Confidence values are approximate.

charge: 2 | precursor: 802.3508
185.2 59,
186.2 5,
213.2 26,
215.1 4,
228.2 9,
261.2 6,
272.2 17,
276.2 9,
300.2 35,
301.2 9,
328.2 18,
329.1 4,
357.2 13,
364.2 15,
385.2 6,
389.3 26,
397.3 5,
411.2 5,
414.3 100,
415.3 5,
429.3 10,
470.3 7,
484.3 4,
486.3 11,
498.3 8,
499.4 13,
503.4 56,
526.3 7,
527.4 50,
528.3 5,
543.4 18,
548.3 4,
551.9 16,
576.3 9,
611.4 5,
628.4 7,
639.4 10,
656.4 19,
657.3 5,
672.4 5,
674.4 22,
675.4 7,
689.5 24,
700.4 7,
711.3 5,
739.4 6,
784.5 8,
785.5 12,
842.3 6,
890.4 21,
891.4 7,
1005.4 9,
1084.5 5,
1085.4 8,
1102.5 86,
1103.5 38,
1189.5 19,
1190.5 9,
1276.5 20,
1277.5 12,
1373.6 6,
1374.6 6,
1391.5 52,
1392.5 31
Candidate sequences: {"LVDSSPDSEFYCNK": "near certain"}
PTMs: none | Elemental formula: C69H102N16O26S | Mass error: -0.1 ppm | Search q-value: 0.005 | Precursor neutral mass: 1602.687 Da | Residues whose order the peaks leave open: L1-V2, S8-E9, N13-K14
Peak annotations:
185.2 a2
213.2 b2
261.2 y2
300.2 a3
328.2 b3
364.2 y3
397.3 b4-H2O
415.3 b4
484.3 b5-H2O
503.4 y8²⁺
527.4 y4
528.3 y4+i
551.9 y9²⁺
656.4 y5-H2O
674.4 y5
675.4 y5+i
890.4 y7
891.4 y7+i
1005.4 y8
1084.5 y9-H2O
1085.4 y9-NH3
1102.5 y9
1103.5 y9+i
1189.5 y10
1190.5 y10+i
1276.5 y11
1277.5 y11+i
1373.6 y12-H2O
1374.6 y12-NH3
1391.5 y12
1392.5 y12+i

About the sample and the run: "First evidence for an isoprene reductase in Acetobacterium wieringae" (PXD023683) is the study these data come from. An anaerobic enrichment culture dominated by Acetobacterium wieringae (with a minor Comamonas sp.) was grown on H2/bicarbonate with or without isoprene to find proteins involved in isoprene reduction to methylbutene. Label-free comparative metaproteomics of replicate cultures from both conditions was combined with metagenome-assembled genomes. Conditions of this sample: organism: enrichment culture (Acetobacterium wieringae and Comamonas sp.); material: cells; medium: H2/bicarbonate minimal medium; treatment: isoprene; time: 10 days. Digestion protease: trypsin. Precursors were fragmented using HCD; instrument: Orbitrap Fusion Lumos. The fragment scans are low resolution (about ±0.5 m/z).